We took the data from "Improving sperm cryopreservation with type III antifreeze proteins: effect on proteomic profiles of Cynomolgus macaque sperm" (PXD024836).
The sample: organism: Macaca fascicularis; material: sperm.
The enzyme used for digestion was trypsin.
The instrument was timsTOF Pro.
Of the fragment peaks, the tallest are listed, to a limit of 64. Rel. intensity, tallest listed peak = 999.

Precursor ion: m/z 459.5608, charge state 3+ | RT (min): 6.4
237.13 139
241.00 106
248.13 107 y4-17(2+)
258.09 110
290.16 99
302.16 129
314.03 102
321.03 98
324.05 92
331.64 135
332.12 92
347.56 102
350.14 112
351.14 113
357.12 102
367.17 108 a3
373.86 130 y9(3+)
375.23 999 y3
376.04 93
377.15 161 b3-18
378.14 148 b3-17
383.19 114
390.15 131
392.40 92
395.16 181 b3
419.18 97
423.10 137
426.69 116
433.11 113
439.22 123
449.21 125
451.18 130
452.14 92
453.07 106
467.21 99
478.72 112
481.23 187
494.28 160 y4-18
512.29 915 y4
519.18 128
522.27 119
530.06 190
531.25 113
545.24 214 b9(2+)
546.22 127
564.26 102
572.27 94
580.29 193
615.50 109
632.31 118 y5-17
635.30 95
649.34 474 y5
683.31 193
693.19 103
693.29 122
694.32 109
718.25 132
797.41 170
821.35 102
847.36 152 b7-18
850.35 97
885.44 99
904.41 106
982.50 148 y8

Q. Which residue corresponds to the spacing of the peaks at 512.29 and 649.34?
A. Taking the difference yields 137.05, in agreement with histidine (H), residue mass 137.06.

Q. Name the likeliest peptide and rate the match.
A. QEHVSFHHSIR
ID confidence: high, 99%